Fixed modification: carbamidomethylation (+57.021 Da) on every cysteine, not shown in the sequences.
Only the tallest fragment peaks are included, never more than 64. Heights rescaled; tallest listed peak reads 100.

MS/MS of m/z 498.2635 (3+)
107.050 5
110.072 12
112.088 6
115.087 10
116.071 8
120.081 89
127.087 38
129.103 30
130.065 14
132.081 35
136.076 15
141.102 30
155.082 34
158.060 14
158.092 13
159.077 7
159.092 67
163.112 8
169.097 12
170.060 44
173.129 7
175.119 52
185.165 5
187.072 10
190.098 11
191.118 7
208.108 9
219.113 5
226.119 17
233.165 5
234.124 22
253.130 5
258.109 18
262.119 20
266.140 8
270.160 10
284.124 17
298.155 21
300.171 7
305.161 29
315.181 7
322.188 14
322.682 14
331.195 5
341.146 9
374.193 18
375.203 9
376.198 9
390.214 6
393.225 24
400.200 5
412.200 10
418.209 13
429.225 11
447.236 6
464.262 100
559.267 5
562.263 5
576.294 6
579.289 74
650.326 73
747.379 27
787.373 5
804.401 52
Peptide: WKNFIGPADAAFR, confident, 99%
Calculated monoisotopic mass: 1491.7623 Da
Intensity explained: 77%
Measured neutral mass: 1491.769 Da
Residues whose order the peaks leave open: W1-K2
Peak assignments: 175.119 y1, 322.188 y2, 393.225 y3, 464.262 y4, 579.289 y5, 650.326 y6, 747.379 y7, 374.193 y7(2+), 804.401 y8, 315.181 b2, 158.092 b2(2+), 429.225 b3, 576.294 b4, 305.161 y2-17, 376.198 y3-17, 447.236 y4-17, 562.263 y5-17, 787.373 y8-17, 298.155 b2-17, 412.200 b3-17, 559.267 b4-17, 127.087 int(GP-28), 141.102 int(PA-28), 155.082 int(GP), 159.077 int(AD-28), 169.097 int(PA), 187.072 int(AD), 191.118 int(AF-28), 219.113 int(AF), 226.119 int(GPA), 234.124 int(NF-28), 258.109 int(ADA), 262.119 int(NF), 284.124 int(PAD), 341.146 int(GPAD), 375.203 int(NFI), 390.214 int(KNF), 112.088 R-17 immonium, 120.081 F immonium, 159.092 W immonium

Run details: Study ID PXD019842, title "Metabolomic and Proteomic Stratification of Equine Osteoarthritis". This one is from Equus caballus. Cleavage enzyme: trypsin. Instrument used: Q Exactive.